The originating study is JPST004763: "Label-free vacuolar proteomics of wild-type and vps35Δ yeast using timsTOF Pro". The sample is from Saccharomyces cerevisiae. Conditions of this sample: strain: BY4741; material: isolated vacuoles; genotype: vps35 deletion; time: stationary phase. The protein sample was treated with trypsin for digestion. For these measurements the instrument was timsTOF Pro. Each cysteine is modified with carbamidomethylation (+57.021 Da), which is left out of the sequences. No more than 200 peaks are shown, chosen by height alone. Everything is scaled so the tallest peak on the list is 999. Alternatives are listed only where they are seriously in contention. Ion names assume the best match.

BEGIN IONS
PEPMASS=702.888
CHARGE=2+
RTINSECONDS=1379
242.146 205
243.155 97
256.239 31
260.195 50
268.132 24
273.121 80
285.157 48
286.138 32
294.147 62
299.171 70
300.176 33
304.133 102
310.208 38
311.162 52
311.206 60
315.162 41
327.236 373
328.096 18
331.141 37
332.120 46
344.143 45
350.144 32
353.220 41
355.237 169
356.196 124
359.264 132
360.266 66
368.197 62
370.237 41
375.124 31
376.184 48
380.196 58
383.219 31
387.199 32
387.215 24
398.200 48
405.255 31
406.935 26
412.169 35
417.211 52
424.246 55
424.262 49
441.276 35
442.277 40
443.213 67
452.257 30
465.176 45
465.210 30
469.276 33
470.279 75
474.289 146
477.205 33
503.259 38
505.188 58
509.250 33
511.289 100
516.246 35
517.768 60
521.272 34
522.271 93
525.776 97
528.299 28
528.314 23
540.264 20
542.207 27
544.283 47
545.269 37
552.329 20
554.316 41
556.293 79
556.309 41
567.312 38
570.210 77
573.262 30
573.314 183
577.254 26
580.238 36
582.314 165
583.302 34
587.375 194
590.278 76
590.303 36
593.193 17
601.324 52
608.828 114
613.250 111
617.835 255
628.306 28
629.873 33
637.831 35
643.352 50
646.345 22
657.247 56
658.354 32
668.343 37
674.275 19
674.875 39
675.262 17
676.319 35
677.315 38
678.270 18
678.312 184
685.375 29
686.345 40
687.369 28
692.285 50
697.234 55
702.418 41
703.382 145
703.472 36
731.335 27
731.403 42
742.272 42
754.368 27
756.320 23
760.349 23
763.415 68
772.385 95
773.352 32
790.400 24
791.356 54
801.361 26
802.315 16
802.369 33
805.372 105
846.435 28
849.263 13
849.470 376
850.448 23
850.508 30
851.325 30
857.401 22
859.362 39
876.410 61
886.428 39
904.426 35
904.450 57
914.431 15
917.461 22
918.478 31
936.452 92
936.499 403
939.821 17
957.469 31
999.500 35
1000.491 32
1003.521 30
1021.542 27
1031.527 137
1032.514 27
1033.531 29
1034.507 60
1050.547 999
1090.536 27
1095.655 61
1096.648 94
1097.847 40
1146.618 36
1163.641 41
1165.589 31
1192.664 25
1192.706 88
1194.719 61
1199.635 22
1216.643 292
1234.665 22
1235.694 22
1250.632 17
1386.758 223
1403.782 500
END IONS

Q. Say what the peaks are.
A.
260.195,y2 +IK
359.264,y3 +V
474.289,y4 +D
587.375,y5 +L
849.470,y7 +FD
936.499,y8 +S
1050.547,y9 +N
525.776,y9^2
1163.641,y10 +L
582.314,y10^2
1234.665,y11 +A
617.835,y11^2
242.146,b3 +GLA
355.237,b4 +L
469.276,b5 +N
556.309,b6 +S
918.478,y8-H2O
1032.514,y9-H2O
1033.531,y9-NH3
1146.618,y10-NH3
573.314,y10-H2O^2
1216.643,y11-H2O
608.828,y11-H2O^2
452.257,b5-NH3
685.375,b7-H2O
686.345,b7-NH3
801.361,b8-NH3
327.236,a4
528.314,a6
299.171,internal-ALN
315.162,internal-LNS
344.143,internal-DLD
376.184,internal-FDL
443.213,internal-DLDV
300.176,internal-ALN isotope
360.266,y3 isotope

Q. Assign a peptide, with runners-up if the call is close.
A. GLALNSFDLDVIK 99%

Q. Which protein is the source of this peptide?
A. Damage response protein 1 (DAP1, Q12091), residues 95 to 107.

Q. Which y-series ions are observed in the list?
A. y2, y3, y4, y5, y7, y8, y9, y10 and y11.

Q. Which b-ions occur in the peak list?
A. b3, b4, b5 and b6.

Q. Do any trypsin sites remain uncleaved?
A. The peptide contains none.